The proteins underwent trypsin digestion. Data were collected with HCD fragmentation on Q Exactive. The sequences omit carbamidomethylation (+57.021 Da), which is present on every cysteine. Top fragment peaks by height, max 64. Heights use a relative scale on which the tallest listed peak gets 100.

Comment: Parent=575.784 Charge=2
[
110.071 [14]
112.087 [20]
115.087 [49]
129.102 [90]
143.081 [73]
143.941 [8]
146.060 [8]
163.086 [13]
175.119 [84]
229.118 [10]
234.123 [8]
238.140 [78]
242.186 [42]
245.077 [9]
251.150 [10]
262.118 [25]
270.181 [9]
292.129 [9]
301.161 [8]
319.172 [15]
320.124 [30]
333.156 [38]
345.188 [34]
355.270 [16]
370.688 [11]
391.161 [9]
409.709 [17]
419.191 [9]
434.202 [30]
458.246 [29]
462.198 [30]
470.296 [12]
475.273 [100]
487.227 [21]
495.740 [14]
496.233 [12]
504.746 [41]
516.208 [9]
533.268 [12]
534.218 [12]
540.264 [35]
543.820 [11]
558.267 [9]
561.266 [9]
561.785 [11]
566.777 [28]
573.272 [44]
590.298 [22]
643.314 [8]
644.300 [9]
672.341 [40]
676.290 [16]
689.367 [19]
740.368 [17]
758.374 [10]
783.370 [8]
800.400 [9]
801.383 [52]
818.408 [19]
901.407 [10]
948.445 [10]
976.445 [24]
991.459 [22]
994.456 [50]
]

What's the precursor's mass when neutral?
Neutral mass = 2 × (m/z − 1.00728) = 1149.553 Da.

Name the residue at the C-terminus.
Arginine, written R.

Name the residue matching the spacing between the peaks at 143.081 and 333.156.
Between the peaks lies a gap of 190.075, matching tryptophan (W) with oxidation to kynurenine, for which the residue mass is 190.074.

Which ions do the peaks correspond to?
y1 (175.12); y4 (475.27); y5 (590.30); y6 (689.37); y6²⁺ (345.19); y7 (818.41); y7²⁺ (409.71); y8²⁺ (504.75); y9²⁺ (540.26); b2 (143.08); b3 (333.16); b4 (462.20); b5 (561.27); b6 (676.29); b9 (976.45); y4-NH3 (458.25); y5-NH3 (573.27); y6-NH3 (672.34); y7-H2O (800.40); y7-NH3 (801.38); y8-NH3 (991.46); y8-H2O²⁺ (495.74); y8-NH3²⁺ (496.23); a2 (115.09); a4 (434.20); a5 (533.27); p-H2O²⁺ (566.78); int(EV) (229.12); int(AW[Trp->Kynurenin]-CO) (234.12); int(AW[Trp->Kynurenin]) (262.12); int(W[Trp->Kynurenin]E-CO) (292.13); int(SGR) (301.16); int(W[Trp->Kynurenin]E) (320.12); int(AW[Trp->Kynurenin]E) (391.16); int(W[Trp->Kynurenin]EV) (419.19); int(W[Trp->Kynurenin]EVD) (534.22); immonium R-NH3 (112.09)

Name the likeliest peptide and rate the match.
AAW[Trp->Kynurenin]EVDSGRR
Certainty: 0.90

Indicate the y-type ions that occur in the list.
y1, y4, y5, y6, y7, y8 and y9.

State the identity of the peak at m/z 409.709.
The ion y7²⁺ accounts for m/z 409.709: the last 7 residues (EVDSGRR), charge 2+.

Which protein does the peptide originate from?
Medium-chain specific acyl-CoA dehydrogenase, mitochondrial (ACADM, P11310), residues 340 to 349.

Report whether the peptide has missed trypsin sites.
1, C-terminal to R9.